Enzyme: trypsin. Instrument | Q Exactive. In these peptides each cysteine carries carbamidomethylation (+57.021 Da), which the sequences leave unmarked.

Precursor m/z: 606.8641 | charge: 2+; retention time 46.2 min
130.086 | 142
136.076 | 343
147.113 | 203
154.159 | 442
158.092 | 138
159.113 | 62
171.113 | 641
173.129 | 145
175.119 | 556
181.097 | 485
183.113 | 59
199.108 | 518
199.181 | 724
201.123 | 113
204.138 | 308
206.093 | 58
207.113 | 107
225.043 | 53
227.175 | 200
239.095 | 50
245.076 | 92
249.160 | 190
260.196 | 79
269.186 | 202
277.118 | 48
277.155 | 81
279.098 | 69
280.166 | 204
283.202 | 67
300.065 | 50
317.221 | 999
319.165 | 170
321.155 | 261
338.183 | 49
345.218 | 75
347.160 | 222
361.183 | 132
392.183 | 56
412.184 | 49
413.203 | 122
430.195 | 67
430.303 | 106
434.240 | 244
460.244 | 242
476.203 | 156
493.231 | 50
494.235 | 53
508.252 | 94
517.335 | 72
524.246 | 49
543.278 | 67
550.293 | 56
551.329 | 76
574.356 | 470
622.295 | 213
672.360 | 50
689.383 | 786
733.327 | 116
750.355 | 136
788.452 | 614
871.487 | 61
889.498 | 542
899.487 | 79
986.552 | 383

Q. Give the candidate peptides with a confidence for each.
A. ILPTVDGSLGLK
Estimated confidence: 0.99
Alternatives: -

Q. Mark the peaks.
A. 147.113 [y1]; 260.196 [y2]; 317.221 [y3]; 430.303 [y4]; 517.335 [y5]; 574.356 [y6]; 689.383 [y7]; 788.452 [y8]; 889.498 [y9]; 986.552 [y10]; 227.175 [b2]; 130.086 [y1-NH3]; 672.360 [y7-NH3]; 871.487 [y9-H2O]; 199.181 [a2]; 171.113 [int LG]; 173.129 [int TV-CO]; 181.097 [int PT-H2O]; 183.113 [int TV-H2O]; 199.108 [int PT]; 201.123 [int TV]; 413.203 [int PTVD]

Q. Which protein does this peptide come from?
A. BPI fold containing family A member 2 (BPIFA2, F7DU87), residues 92 to 103; it is shared, with other genes numbering 1.

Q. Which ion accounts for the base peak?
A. What appears at m/z 317.221 is y3, namely the last 3 residues (GLK), charge 1+.